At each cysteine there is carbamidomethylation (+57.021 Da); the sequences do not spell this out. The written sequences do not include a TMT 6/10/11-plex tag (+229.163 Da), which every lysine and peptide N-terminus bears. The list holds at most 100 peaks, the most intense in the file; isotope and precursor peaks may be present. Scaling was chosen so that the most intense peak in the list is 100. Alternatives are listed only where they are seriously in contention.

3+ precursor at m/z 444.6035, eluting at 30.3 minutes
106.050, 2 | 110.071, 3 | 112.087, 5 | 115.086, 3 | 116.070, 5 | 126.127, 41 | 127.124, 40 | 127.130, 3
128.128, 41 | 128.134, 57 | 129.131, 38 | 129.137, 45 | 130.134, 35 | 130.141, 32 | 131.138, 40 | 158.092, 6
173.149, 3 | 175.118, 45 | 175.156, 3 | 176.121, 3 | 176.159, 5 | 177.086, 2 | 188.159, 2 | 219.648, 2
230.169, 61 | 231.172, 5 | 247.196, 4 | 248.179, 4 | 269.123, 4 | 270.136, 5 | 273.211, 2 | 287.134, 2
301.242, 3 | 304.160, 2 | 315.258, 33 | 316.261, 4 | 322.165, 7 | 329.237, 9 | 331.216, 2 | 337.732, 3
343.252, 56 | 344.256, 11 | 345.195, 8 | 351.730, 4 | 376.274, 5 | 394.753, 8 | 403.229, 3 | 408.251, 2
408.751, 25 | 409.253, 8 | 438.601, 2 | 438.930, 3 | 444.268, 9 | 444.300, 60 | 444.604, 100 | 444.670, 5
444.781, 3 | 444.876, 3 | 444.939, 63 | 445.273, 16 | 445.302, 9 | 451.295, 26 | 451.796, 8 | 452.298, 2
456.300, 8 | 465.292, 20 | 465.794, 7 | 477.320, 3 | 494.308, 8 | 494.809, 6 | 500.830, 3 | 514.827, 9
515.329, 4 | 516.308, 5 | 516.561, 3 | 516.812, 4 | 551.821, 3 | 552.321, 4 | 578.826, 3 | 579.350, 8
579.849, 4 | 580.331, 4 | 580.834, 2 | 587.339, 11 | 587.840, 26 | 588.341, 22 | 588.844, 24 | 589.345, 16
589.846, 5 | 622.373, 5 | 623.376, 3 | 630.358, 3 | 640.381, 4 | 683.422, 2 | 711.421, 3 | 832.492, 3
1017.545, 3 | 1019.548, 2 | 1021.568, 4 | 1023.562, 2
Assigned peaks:
y1 175.118
y2 304.160
y3 403.229
y4 516.308
y5 630.358
y6²⁺ 494.308
b1 345.195
b2²⁺ 351.730
b3²⁺ 408.751
b4²⁺ 465.292
b5²⁺ 514.827
b6²⁺ 579.350
y1-NH3 158.092
y2-NH3 287.134
precursor-H2O³⁺ 438.601
precursor-NH3³⁺ 438.930
precursor³⁺ 444.604
imm(R-NH3) 112.087
intact tag 230.169
tag reporter 126.127
tag reporter 127.124
tag reporter 127.130
tag reporter 128.128
tag reporter 128.134
tag reporter 129.131
tag reporter 129.137
tag reporter 130.134
tag reporter 130.141
tag reporter 131.138
y1 13C 176.121
intact tag 13C 231.172
b3²⁺ 13C 409.253
b4²⁺ 13C 465.794
y6²⁺ 13C 494.809
b5²⁺ 13C 515.329
b6²⁺ 13C 579.849
Top hit: DKNIVER, probability 0.99
Modifications: only the fixed ones | Mass error: -6.6 ppm | Matched intensity: 56% | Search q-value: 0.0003 | From protein: Interferon-induced very large GTPase 1 (Gvin1, Q80SU7) | Location: 1933-1939 | Protein's organism: Mus musculus | Neutral mass: 1330.789 Da | Stretches of unproven order: none

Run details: organism=Mus musculus. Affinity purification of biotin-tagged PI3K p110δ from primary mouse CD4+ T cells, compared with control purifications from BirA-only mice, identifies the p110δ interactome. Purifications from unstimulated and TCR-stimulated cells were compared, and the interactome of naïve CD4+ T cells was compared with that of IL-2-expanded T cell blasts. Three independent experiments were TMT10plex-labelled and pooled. Recorded for this sample: material: CD4+ T cell blasts; extract: streptavidin affinity purification; mixed: p110δ-AviTag vs control pull-down, unstimulated vs TCR-stimulated. The digestion used trypsin. Mass spectrometer Q Exactive Plus, fragmentation HCD.